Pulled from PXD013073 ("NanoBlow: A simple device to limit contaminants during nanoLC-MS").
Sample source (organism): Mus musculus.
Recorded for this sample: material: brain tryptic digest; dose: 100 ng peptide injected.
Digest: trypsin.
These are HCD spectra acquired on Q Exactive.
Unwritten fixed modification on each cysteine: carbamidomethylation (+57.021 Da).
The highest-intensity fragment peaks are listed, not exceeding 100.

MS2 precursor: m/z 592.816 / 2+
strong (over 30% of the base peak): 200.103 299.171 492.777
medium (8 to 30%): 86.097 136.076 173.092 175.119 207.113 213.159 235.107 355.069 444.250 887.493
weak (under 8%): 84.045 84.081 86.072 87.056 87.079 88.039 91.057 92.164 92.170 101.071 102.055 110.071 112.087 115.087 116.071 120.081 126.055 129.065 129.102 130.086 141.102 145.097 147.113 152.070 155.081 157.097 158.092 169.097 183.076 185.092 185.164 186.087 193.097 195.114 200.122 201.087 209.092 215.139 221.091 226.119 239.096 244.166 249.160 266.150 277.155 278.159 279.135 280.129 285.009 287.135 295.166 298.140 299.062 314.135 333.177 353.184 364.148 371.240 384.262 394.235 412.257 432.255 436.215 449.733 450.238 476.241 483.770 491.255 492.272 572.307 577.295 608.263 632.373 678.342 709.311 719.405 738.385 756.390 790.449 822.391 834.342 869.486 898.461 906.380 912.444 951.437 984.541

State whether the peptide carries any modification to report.
None.

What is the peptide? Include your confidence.
EAPPASTVSGIR
Probability: 0.99

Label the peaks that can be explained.
492.777 y(10)²⁺, 887.493 y(9), 86.097 Imm-L/I, 444.250 y(9)²⁺, 175.119 y(1), 173.092 a(2), 201.087 b(2), 719.405 y(7), 102.055 a(1), 984.541 y(10), 183.076 b(2)-H2O, 84.045 Imm-E-H2O, 790.449 y(8), 822.391 b(9)-H2O, 483.770 y(10)-H2O²⁺, 632.373 y(6), 280.129 b(3)-H2O, 432.255 y(4), 266.150 internal-APP, 158.092 y(1)-NH3, 869.486 y(9)-H2O, 112.087 Imm-R-NH3, 298.140 b(3), 353.184 internal-PPAS

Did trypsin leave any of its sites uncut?
The peptide contains none.

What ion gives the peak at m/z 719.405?
Assignment for m/z 719.405: y(7), i.e. the last 7 residues (STVSGIR), charge 1+.

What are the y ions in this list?
y1, y4, y6, y7, y8, y9 and y10.

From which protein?
Oxidation resistance protein 1 (Oxr1, Q4KMM3), residues 184 to 195.